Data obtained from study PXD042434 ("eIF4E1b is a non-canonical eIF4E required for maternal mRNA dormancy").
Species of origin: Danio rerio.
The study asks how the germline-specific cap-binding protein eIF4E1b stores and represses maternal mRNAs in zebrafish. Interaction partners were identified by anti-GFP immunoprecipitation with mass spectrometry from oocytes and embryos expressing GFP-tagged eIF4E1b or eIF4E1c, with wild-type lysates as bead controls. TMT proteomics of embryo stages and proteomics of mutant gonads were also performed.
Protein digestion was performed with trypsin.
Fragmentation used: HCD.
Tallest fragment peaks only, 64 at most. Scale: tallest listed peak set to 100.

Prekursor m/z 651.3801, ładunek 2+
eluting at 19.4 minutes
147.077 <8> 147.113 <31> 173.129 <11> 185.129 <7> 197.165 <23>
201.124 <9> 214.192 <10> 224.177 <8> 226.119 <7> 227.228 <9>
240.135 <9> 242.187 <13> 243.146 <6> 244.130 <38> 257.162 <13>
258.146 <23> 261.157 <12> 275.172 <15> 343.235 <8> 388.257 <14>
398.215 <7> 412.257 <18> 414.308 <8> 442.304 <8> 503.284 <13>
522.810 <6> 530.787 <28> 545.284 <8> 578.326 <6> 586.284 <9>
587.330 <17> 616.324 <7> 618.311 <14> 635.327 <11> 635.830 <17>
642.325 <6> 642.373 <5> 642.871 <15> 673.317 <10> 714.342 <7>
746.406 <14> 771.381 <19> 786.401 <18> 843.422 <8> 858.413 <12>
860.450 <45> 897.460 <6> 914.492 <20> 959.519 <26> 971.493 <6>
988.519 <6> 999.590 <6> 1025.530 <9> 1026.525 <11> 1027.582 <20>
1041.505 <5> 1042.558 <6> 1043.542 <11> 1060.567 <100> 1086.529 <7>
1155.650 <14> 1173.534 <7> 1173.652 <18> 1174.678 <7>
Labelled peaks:
147.113  y1
173.129  internal TV-CO
201.124  internal TV
214.192  a2
224.177  b2-H2O
242.187  b2
243.146  internal NK
244.130  internal KD
257.162  y2-H2O
258.146  y2-NH3
275.172  y2
343.235  b3
388.257  y3
414.308  a4
442.304  b4
503.284  y4
530.787  y9++
578.326  b10++
587.330  y10++
618.311  y5
642.373  precursor-H2O++
746.406  y6
843.422  y7-NH3
860.450  y7
914.492  b8
959.519  y8
999.590  a9
1027.582  b9
1042.558  y9-H2O
1043.542  y9-NH3
1060.567  y9
1155.650  b10
1173.652  y10
Sequence: KITVNKDDIQK
Confidence in the match: 90%
Other candidates: none found
Modifications: none; Monoisotopic mass: 1300.7351 Da; Intensity explained: 66%; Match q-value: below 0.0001; Species: Danio rerio; Order taken from the database: none